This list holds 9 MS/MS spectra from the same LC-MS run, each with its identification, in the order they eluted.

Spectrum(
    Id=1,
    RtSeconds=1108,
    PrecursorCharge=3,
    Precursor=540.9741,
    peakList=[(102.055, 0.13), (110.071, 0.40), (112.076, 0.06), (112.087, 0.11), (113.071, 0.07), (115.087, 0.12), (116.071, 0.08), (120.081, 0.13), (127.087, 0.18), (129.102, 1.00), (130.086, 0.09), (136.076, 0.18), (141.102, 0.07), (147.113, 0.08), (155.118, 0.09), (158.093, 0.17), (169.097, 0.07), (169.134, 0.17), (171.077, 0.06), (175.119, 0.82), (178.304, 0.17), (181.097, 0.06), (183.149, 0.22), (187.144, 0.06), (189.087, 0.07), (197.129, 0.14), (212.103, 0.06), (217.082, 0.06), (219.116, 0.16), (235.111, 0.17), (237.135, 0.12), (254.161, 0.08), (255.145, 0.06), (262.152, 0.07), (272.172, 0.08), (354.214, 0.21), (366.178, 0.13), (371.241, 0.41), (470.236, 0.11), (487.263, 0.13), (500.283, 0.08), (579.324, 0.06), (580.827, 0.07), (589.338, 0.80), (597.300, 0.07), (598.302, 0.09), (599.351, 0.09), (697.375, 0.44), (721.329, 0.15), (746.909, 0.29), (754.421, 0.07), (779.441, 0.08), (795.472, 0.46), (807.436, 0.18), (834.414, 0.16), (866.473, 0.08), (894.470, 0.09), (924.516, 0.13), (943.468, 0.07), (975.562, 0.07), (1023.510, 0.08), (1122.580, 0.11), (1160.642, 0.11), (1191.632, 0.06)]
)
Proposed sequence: KVSEPREPVVEPVR
Reliability: 99%
Alternatives: none in contention
Monoisotopic mass: 1619.8995 Da
Source protein: Calponin-homology (CH) domain-containing protein (O3P69_019218, A0AAW0SWZ8)
Precursor neutral mass: 1619.900 Da
Fragment assignments:
  102.055 imm E
  112.087 imm R-NH3
  158.093 y(1)-NH3
  175.119 y(1)
  354.214 y(3)-NH3
  371.241 y(3)
  470.236 SEPR internal
  500.283 y(4)
  579.324 PREPV internal
  580.827 y(10)-NH3²⁺
  589.338 y(10)²⁺
  599.351 y(5)
  697.375 y(12)²⁺
  746.909 y(13)²⁺
  795.472 y(7)
  924.516 y(8)
  1160.642 y(10)-NH3

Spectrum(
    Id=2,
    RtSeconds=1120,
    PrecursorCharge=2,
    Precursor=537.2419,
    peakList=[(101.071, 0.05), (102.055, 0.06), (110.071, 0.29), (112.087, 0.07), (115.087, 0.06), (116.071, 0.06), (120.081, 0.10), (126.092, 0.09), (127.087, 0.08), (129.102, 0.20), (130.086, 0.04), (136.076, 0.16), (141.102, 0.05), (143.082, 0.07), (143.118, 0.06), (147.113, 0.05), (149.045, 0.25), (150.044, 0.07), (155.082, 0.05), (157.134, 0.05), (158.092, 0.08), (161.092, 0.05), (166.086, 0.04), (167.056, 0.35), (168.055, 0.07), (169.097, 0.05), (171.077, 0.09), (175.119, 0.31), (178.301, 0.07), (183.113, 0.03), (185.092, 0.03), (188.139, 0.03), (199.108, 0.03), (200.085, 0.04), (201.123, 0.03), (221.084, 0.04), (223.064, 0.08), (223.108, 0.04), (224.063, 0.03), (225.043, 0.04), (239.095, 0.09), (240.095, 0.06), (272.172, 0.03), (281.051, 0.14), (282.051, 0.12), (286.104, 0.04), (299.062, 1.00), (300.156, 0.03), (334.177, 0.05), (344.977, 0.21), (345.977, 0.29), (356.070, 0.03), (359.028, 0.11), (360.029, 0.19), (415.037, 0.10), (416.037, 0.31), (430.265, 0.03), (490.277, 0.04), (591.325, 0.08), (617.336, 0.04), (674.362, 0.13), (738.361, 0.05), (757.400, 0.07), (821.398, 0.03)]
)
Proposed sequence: TSM(ox)M(ox)TRPAF
Reliability: 90%
Alternatives: none in contention
Monoisotopic mass: 1072.4682 Da
Source protein: Fibrinogen C-terminal domain-containing protein (O3P69_015598, A0AAW0SB94)
Precursor neutral mass: 1072.469 Da
Fragment assignments:
  112.087 imm R-NH3
  120.081 imm F
  161.092 a(2)
  166.086 y(1)
  171.077 b(2)-H2O
  334.177 y(3)
  490.277 y(4)
  591.325 y(5)
  674.362 y(6)-CH4SO
  738.361 y(6)
  821.398 y(7)-CH4SO

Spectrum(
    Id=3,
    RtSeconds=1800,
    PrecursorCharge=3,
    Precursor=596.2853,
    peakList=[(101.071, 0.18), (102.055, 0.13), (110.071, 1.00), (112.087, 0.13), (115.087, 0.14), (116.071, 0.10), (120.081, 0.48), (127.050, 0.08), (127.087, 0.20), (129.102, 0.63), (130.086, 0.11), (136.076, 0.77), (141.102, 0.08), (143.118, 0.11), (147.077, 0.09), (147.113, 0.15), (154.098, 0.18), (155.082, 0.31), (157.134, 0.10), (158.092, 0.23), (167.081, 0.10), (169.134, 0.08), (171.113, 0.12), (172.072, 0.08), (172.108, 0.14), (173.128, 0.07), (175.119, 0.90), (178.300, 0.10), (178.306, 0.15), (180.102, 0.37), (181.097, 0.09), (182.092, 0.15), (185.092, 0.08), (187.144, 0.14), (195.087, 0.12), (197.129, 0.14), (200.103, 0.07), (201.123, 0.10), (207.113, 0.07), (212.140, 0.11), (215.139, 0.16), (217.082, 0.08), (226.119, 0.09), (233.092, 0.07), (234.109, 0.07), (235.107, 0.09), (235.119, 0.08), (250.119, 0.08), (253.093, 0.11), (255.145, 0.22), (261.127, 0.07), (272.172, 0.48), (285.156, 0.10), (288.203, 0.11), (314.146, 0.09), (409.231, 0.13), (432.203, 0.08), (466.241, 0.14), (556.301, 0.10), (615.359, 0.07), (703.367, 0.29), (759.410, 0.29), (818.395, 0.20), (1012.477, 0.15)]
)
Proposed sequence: QALGNYQGHDFFHPR
Reliability: 99%
Alternatives: none in contention
Monoisotopic mass: 1785.8336 Da
Source protein: 6-phosphofructo-2-kinase domain-containing protein (O3P69_005361, A0AAW0U850)
Precursor neutral mass: 1785.834 Da
Fragment assignments:
  101.071 a(1)
  110.071 imm H
  112.087 imm R-NH3
  120.081 imm F
  136.076 imm Y
  143.118 LG-CO internal
  158.092 y(1)-NH3
  171.113 LG internal
  172.072 GN internal
  172.108 a(2)
  175.119 y(1)
  182.092 b(2)-H2O
  195.087 GH internal
  200.103 b(2)
  235.119 HP internal
  253.093 HD internal
  255.145 y(2)-NH3
  272.172 y(2)
  285.156 LGN internal
  409.231 y(3)
  432.203 FFH internal
  466.241 b(5)-H2O
  556.301 y(4)
  703.367 y(5)
  818.395 y(6)
  1012.477 y(8)

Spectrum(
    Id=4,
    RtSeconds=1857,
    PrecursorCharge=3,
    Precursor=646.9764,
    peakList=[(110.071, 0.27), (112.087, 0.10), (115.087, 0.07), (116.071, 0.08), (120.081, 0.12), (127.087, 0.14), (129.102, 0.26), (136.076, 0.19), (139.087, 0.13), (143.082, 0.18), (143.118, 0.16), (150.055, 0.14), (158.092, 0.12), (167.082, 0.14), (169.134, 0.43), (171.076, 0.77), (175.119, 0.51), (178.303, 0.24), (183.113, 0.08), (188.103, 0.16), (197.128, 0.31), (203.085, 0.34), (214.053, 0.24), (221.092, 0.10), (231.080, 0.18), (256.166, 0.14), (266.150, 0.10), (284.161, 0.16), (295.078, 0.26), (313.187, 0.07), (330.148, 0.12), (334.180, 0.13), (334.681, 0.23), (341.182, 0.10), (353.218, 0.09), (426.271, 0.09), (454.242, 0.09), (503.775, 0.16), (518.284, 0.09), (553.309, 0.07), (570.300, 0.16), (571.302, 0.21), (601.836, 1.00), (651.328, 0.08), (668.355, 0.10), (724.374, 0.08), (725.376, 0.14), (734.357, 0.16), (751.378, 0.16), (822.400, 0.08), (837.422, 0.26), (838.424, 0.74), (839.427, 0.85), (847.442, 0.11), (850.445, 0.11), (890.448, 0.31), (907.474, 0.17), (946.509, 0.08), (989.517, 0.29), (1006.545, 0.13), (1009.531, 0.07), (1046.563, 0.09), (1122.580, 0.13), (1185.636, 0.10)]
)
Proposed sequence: M(ox)M(ox)VNGGDPVVGVSEGRFR
Reliability: 90%
Alternatives: none in contention
Monoisotopic mass: 1937.9088 Da
Source protein: Basement membrane-specific heparan sulfate proteoglycan core protein (O3P69_003490, A0AAW0UMJ9)
Precursor neutral mass: 1937.907 Da
Fragment assignments:
  112.087 imm R-NH3
  120.081 imm F
  158.092 y(1)-NH3
  175.119 y(1)
  231.080 b(2)-CH4SO
  256.166 VVG internal
  295.078 b(2)
  330.148 b(3)-CH4SO
  353.218 PVVG internal
  454.242 y(8)²⁺
  503.775 y(9)²⁺
  518.284 y(4)-NH3
  553.309 y(10)²⁺
  601.836 y(11)²⁺
  734.357 y(6)-NH3
  751.378 y(6)
  850.445 y(7)
  890.448 y(8)-NH3
  907.474 y(8)
  989.517 y(9)-NH3
  1006.545 y(9)
  1185.636 y(11)-NH3

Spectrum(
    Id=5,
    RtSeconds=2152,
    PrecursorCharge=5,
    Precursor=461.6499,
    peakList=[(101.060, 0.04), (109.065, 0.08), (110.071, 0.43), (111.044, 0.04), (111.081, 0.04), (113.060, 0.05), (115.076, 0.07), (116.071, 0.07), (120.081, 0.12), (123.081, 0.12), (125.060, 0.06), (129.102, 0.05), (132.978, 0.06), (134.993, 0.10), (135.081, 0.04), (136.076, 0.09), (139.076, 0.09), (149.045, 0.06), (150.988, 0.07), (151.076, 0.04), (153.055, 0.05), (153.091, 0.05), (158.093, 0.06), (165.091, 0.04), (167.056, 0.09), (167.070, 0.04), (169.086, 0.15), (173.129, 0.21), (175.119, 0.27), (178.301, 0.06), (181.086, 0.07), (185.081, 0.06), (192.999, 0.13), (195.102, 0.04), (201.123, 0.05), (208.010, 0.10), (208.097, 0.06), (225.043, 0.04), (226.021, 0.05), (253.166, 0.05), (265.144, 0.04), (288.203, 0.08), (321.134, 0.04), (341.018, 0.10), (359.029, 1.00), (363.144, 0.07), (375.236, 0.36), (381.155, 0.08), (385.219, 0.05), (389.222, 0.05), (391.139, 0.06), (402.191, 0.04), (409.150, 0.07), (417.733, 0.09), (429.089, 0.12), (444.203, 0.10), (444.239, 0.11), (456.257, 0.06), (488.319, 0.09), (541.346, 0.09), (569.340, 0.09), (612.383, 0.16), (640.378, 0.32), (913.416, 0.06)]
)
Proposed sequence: IRDAIAHGYFTGRDGSVISIR
Reliability: 99%
Alternatives: none in contention
Monoisotopic mass: 2303.2135 Da
Precursor neutral mass: 2303.213 Da
Fragment assignments:
  110.071 imm H
  120.081 imm F
  136.076 imm Y
  158.093 y(1)-NH3
  175.119 y(1)
  253.166 b(2)-NH3
  288.203 y(2)
  375.236 y(3)
  385.219 b(3)
  389.222 b(7)²⁺
  417.733 b(8)²⁺
  456.257 b(4)
  488.319 y(4)
  541.346 a(5)
  569.340 b(5)
  612.383 a(6)
  640.378 b(6)

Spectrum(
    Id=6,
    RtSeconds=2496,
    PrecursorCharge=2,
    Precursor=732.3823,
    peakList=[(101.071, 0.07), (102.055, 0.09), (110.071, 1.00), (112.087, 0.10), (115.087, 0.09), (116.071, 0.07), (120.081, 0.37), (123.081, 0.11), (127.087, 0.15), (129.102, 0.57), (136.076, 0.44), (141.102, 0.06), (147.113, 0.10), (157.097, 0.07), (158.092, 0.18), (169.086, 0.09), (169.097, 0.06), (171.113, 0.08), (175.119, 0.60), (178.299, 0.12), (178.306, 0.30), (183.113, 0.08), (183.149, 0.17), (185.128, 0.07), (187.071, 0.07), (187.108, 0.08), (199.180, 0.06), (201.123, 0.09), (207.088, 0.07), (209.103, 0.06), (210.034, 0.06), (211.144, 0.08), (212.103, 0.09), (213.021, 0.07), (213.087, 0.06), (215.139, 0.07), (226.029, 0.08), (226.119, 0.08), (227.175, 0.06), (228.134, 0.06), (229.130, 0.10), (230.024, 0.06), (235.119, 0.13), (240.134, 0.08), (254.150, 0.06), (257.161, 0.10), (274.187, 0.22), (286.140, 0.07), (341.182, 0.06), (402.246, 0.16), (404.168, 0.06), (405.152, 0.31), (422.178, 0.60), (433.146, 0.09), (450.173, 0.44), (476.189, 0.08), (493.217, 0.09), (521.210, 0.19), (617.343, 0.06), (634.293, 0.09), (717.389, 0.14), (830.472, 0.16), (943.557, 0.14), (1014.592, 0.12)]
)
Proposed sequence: (pyro)-QSNHALLSAVGEVR
Reliability: 90%
Alternatives: none in contention
Monoisotopic mass: 1462.7528 Da
Source protein: Vinculin (O3P69_016354, A0AAW0TDW0)
Precursor neutral mass: 1462.750 Da
Fragment assignments:
  101.071 imm Q
  102.055 imm E
  110.071 imm H
  112.087 imm R-NH3
  158.092 y(1)-NH3
  175.119 y(1)
  228.134 AVG internal
  257.161 y(2)-NH3
  274.187 y(2)
  286.140 VGE internal
  422.178 a(4)
  433.146 b(4)-NH3
  450.173 b(4)
  493.217 a(5)
  521.210 b(5)
  634.293 b(6)
  717.389 y(7)
  830.472 y(8)
  943.557 y(9)
  1014.592 y(10)

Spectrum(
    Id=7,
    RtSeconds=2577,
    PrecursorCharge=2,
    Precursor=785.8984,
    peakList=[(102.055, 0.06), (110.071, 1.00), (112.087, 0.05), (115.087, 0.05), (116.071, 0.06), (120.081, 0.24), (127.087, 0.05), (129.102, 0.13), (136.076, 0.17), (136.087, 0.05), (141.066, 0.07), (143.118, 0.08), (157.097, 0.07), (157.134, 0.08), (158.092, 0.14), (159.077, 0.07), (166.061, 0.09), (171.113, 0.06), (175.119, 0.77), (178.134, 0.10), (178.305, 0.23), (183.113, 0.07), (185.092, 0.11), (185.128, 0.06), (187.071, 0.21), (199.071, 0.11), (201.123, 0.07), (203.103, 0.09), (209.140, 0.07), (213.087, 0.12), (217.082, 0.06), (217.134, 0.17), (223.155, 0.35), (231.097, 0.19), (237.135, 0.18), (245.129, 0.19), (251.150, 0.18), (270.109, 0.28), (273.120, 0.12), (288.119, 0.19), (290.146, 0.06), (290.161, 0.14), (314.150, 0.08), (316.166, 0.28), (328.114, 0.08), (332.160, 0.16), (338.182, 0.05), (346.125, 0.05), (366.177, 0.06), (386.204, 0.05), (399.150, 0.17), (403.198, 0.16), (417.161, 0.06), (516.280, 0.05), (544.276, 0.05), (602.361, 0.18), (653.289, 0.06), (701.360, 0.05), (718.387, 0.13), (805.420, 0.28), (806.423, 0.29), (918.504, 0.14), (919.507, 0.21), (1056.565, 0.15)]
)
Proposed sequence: ADTEVHISPFALDR
Reliability: 99%
Alternatives: none in contention
Monoisotopic mass: 1569.7787 Da
Source protein: Carbonic anhydrase (O3P69_006338, A0AAW0U2T6)
Precursor neutral mass: 1569.782 Da
Fragment assignments:
  102.055 imm E
  110.071 imm H
  112.087 imm R-NH3
  120.081 imm F
  157.097 SP-CO internal
  157.134 AL-CO internal
  158.092 y(1)-NH3
  159.077 a(2)
  175.119 y(1)
  183.113 IS-H2O internal
  185.092 SP internal
  185.128 AL internal
  187.071 b(2)
  199.071 DT-H2O internal
  201.123 IS internal
  203.103 TE-CO internal
  209.140 VH-CO internal
  213.087 TE-H2O internal
  217.082 DT internal
  217.134 PF-CO internal
  223.155 HI-CO internal
  231.097 TE internal
  237.135 VH internal
  245.129 PF internal
  251.150 HI internal
  270.109 b(3)-H2O
  273.120 y(2)-NH3
  288.119 b(3)
  290.146 y(2)
  314.150 SPF-H2O internal
  316.166 PFA internal
  328.114 DTE-H2O internal
  332.160 SPF internal
  338.182 HIS internal
  346.125 DTE internal
  366.177 EVH internal
  386.204 y(3)-NH3
  399.150 b(4)-H2O
  403.198 SPFA internal
  417.161 b(4)
  544.276 PFALD internal
  653.289 b(6)
  701.360 y(6)-NH3
  718.387 y(6)
  805.420 y(7)
  806.423 y(7)+i
  918.504 y(8)

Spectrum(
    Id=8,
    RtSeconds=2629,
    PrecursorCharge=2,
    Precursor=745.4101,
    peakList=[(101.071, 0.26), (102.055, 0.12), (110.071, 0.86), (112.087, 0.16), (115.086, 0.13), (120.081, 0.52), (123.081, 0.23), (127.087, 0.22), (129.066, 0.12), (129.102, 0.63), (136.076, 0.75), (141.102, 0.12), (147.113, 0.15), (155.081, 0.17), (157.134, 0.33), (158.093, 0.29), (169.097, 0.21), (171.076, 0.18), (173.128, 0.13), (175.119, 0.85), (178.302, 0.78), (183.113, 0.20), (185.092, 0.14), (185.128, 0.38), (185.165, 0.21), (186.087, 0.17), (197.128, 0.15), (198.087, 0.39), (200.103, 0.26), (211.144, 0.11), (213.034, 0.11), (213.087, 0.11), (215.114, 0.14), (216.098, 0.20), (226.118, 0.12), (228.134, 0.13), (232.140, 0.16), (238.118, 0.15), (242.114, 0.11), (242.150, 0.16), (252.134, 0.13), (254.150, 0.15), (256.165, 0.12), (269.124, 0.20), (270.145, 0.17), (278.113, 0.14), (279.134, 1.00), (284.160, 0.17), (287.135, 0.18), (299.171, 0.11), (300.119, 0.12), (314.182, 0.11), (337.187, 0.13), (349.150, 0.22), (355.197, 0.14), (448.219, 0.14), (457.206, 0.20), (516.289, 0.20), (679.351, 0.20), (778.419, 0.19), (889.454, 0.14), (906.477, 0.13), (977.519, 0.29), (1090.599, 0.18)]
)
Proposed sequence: LAGSALAQVYGQVGR
Reliability: 99%
Alternatives: none in contention
Monoisotopic mass: 1488.8049 Da
Source protein: Phosphoribosylformylglycinamidine synthase (O3P69_011668, A0AAW0TAH1)
Precursor neutral mass: 1488.806 Da
Fragment assignments:
  101.071 imm Q
  112.087 imm R-NH3
  136.076 imm Y
  157.134 a(2)
  158.093 y(1)-NH3
  175.119 y(1)
  185.128 b(2)
  198.087 AGS-H2O internal
  215.114 y(2)-NH3
  216.098 AGS internal
  232.140 y(2)
  242.150 b(3)
  256.165 ALA internal
  287.135 AGSA internal
  299.171 AQV internal
  314.182 y(3)-NH3
  349.150 YGQ internal
  448.219 QVYG internal
  516.289 y(5)
  679.351 y(6)
  778.419 y(7)
  889.454 y(8)-NH3
  906.477 y(8)
  977.519 y(9)
  1090.599 y(10)

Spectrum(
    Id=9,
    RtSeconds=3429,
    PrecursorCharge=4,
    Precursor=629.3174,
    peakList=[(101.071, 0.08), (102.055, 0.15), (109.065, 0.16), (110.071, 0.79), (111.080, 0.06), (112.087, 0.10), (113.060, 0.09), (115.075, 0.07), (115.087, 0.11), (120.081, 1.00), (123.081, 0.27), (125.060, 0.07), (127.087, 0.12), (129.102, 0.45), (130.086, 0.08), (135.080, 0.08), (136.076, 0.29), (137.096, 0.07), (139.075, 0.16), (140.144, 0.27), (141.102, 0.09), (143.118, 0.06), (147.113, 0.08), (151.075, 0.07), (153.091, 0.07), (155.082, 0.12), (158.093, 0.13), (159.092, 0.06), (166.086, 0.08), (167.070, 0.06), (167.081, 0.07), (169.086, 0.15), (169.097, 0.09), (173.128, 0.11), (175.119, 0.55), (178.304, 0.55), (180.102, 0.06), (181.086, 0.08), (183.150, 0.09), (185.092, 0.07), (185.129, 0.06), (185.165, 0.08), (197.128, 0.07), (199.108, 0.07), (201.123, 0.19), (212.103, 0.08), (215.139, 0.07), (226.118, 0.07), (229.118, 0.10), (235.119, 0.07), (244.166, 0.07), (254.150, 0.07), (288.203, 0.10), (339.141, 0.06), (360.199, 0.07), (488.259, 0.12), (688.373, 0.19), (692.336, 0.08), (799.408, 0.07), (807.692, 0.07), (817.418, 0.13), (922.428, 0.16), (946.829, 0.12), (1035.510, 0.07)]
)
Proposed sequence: TPNHLETELVLDSTFESLQNAR
Reliability: 90%
Alternatives: none in contention
Monoisotopic mass: 2513.2398 Da
Precursor neutral mass: 2513.240 Da
Fragment assignments:
  101.071 imm Q
  102.055 imm E
  110.071 imm H
  112.087 imm R-NH3
  120.081 imm F
  158.093 y(1)-NH3
  175.119 y(1)
  199.108 b(2)
  360.199 y(3)
  488.259 y(4)
  688.373 y(6)
  692.336 b(6)
  799.408 y(7)-H2O
  817.418 y(7)
  922.428 b(8)
  1035.510 b(9)

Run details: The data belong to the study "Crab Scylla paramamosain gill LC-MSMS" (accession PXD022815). Sample source (organism): Scylla paramamosain. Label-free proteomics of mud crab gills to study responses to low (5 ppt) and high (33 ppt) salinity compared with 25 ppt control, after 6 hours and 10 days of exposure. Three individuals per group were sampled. The peptides result from digestion with trypsin. Precursors were fragmented using HCD; instrument: Orbitrap Fusion Lumos.